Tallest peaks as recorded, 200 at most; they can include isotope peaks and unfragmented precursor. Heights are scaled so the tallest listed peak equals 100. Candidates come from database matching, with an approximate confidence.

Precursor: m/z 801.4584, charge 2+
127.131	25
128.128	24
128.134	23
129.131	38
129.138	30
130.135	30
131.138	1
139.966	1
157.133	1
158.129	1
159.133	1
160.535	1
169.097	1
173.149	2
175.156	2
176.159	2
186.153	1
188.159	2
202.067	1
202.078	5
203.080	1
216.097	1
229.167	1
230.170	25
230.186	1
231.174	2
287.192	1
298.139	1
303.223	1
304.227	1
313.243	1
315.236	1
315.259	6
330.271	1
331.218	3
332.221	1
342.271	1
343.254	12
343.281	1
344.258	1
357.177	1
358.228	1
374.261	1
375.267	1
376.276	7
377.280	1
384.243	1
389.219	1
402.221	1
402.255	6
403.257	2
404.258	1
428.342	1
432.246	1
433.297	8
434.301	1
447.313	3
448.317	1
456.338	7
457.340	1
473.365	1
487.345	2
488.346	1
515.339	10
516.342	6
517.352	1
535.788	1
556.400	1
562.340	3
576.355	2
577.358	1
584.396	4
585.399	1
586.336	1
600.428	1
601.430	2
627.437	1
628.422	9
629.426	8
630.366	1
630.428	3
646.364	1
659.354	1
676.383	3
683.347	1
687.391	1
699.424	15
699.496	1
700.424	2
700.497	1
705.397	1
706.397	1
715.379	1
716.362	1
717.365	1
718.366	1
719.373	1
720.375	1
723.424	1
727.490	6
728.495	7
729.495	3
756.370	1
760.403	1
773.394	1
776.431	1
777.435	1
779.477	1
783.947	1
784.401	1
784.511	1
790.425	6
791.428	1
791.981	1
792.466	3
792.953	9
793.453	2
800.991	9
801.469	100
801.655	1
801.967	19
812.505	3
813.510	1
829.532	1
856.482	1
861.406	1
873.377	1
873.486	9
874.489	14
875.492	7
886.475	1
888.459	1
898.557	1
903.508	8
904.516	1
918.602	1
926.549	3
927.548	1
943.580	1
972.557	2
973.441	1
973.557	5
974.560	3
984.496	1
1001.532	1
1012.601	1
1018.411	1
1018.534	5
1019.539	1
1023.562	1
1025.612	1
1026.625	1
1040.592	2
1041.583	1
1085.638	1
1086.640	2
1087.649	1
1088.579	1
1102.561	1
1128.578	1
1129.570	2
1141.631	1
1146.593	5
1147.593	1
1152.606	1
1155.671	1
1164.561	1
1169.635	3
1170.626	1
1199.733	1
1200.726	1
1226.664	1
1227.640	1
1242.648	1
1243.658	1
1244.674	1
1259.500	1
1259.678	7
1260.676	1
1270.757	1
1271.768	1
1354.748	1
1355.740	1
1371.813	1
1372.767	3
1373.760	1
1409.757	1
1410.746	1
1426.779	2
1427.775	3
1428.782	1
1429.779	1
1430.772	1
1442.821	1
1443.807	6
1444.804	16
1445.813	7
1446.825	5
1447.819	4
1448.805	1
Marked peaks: 127.131 (reporter ion) | 128.128 (reporter ion) | 128.134 (reporter ion) | 129.131 (reporter ion) | 129.138 (reporter ion) | 130.135 (reporter ion) | 131.138 (reporter ion) | 230.170 (whole tag) | 231.174 (whole tag 13C) | 315.259 (a1) | 343.254 (b1) | 344.258 (b1 13C) | 357.177 (int. LQD) | 376.276 (y1) | 377.280 (y1 13C) | 428.342 (a2) | 433.297 (y2) | 434.301 (y2 13C) | 456.338 (b2) | 457.340 (b2 13C) | 556.400 (a3) | 562.340 (y3) | 584.396 (b3) | 585.399 (b3 13C) | 659.354 (y4-NH3) | 676.383 (y4) | 699.424 (b4) | 700.424 (b4 13C) | 773.394 (y5-NH3) | 784.511 (a5) | 790.425 (y5) | 791.428 (y5 13C) | 792.466 (precursor-H2O++) | 792.953 (precursor-NH3++) | 793.453 (precursor-NH3++ 13C) | 801.469 (precursor++) | 801.967 (precursor++ 13C) | 812.505 (b5) | 813.510 (b5 13C) | 886.475 (y6-NH3) | 898.557 (a6) | 903.508 (y6) | 904.516 (y6 13C) | 926.549 (b6) | 927.548 (b6 13C) | 1012.601 (a7) | 1018.534 (y7) | 1019.539 (y7 13C) | 1023.562 (b7-NH3) | 1040.592 (b7) | 1128.578 (y8-H2O) | 1129.570 (y8-NH3) | 1146.593 (y8) | 1147.593 (y8 13C) | 1152.606 (b8-NH3) | 1169.635 (b8) | 1226.664 (b9) | 1242.648 (y9-NH3) | 1243.658 (y9-NH3 13C) | 1259.678 (y9) | 1260.676 (y9 13C)
What it could be:
1. (+229.16)-LLQDINNEGK(+229.16) (confidence 0.90)
Modifications: a TMT 6/10/11-plex tag on the N-terminus and a TMT 6/10/11-plex tag on K10
Elemental formula: C64[13C]8H122N16[15N]2O22
Theoretical neutral mass: 1600.9190 Da
Precursor mass error: -10.5 ppm
Backbone bonds with an ion: 9 of 9
Residues whose order the peaks leave open: none

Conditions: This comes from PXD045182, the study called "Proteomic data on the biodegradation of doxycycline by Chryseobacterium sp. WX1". The sample under study is from Chryseobacterium sp. P567. Recorded for this sample: strain: WX1; material: cells; time: 24 h; medium: doxycycline degradation medium. The sample was digested using trypsin. Spectra from Orbitrap Exploris 480, fragmentation method HCD.